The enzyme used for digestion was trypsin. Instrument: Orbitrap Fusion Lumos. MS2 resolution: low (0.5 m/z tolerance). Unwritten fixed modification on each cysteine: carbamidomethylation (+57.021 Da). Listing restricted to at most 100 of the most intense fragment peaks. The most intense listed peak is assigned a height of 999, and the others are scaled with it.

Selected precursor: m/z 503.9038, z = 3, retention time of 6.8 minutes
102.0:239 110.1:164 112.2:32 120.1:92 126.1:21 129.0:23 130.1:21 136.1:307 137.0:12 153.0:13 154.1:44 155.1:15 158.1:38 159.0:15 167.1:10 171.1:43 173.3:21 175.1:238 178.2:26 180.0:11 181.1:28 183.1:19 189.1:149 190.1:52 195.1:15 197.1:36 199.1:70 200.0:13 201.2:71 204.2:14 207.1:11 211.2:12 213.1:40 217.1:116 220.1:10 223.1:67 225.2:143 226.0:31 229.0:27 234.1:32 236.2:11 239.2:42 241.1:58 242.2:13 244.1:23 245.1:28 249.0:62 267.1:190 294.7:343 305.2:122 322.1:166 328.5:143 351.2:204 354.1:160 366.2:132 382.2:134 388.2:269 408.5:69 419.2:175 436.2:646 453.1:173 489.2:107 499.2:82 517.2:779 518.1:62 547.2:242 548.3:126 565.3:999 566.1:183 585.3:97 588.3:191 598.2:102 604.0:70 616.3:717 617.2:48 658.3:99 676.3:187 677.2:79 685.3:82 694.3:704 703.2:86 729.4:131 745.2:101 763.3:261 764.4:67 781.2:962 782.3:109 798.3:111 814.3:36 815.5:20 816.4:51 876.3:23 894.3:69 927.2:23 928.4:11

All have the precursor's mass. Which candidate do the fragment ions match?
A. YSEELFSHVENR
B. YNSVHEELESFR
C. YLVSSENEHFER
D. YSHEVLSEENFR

D (YSHEVLSEENFR). Matches (b and y ions) = 4 for A, 3 for B, 7 for C and 13 for D.

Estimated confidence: 99%
Peak labels: {"y1": 175.1, "y2": 322.1, "y3": 436.2, "y4": 565.3, "y5": 694.3, "y6": 781.2, "b3": 388.2, "b4": 517.2, "b5": 616.3, "b6": 729.4, "b7": 816.4, "y1-NH3": 158.1, "y2-NH3": 305.2, "y3-NH3": 419.2, "y4-H2O": 547.2, "y5-H2O": 676.3, "y6-H2O": 763.3, "y6-H2O^2": 382.2, "b4-H2O": 499.2, "b5-H2O": 598.2, "a2": 223.1, "a4": 489.2, "a5": 588.3, "imm H": 110.1, "imm F": 120.1, "imm Y": 136.1, "b4 isotope": 518.1, "y4 isotope": 566.1, "b5 isotope": 617.2, "y5-H2O isotope": 677.2, "y6 isotope": 782.3}